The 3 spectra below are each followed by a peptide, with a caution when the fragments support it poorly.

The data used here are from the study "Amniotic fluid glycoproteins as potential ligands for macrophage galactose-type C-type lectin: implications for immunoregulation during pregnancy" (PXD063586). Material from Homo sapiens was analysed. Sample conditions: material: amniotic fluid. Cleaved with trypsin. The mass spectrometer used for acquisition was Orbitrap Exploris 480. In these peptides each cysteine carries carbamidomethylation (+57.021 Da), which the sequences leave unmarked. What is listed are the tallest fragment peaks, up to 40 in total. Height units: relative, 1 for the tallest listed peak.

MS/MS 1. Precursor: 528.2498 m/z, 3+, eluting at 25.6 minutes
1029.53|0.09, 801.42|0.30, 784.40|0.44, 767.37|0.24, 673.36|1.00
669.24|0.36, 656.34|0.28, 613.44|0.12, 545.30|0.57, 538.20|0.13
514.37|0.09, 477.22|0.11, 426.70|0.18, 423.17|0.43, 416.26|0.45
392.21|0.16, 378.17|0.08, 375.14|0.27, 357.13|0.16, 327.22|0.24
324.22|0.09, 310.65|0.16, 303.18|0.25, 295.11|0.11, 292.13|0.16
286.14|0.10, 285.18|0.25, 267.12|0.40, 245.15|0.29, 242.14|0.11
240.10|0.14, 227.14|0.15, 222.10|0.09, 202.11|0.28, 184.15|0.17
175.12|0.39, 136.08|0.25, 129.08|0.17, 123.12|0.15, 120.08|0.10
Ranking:
  MYQMDIQQELQR (very strong, 99%)
PTMs: none
Explained intensity: 64%
Cleavages seen: 10 of 11
Fragment annotation: {"y5+": 673.36, "y4+": 545.30, "y3+": 416.26, "y6-NH3+": 784.40, "b3+": 423.17, "a2+": 267.12, "y1+": 175.12, "b5+": 669.24, "y6+": 801.42, "y5-NH3+": 656.34, "internal QMD": 375.14, "y2+": 303.18, "imm(Y)": 136.08, "internal YQ": 292.13, "y6-H2O++": 392.21, "internal YQMD": 538.20, "b2+": 295.11, "y8+": 1029.53}

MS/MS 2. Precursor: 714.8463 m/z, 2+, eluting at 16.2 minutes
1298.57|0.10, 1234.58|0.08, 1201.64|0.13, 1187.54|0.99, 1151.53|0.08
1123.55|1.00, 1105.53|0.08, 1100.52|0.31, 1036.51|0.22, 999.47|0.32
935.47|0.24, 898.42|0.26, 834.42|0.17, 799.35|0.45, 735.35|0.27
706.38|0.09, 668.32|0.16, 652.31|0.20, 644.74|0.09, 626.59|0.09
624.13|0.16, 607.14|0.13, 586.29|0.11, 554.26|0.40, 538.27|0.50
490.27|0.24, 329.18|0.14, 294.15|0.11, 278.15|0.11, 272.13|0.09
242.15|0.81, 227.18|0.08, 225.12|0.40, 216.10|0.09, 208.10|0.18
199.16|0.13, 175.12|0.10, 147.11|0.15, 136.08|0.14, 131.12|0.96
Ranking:
  LQSTTVM(+15.99)NPYMK (moderate, 70%)
  LQSTTVMNPYM(+15.99)K (very weak, 30%)
The site of the modification is ambiguous.
Fragment annotation, taking the likeliest candidate: {"y10-CH4SO+": 1123.55, "y10+": 1187.54, "b2+": 242.15, "y4+": 538.27, "y6+": 799.35, "b2-NH3+": 225.12, "y8+": 999.47, "y9+": 1100.52, "y6-CH4SO+": 735.35, "y7+": 898.42, "y8-CH4SO+": 935.47, "y9-CH4SO+": 1036.51, "y5+": 652.31, "y7-CH4SO+": 834.42, "b3+": 329.18, "y2+": 278.15, "y11-NH3+": 1298.57, "internal QS": 216.10}

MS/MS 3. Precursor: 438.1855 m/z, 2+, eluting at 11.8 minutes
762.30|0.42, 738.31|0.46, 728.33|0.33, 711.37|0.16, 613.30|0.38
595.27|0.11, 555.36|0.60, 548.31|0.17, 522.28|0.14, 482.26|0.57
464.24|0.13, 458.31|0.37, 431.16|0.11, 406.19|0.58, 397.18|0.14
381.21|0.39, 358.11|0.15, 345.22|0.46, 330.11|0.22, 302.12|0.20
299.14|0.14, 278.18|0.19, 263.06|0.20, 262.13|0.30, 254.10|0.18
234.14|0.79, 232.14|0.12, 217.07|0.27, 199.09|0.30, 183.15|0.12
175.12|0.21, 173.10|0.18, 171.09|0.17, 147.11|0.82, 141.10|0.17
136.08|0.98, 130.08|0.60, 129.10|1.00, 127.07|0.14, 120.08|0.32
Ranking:
  M(+15.99)DMTFSK (very strong, 99%)
PTMs: oxidation on M1
Explained intensity: 34%
Cleavages seen: 6 of 6
Fragment annotation: {"y1+": 147.11, "y2+": 234.14, "prec-CH4SO++": 406.19, "y4+": 482.26, "y3+": 381.21, "y5+": 613.30, "y6+": 728.33, "imm(F)": 120.08, "b3-CH4SO+": 330.11, "b4-CH4SO+": 431.16}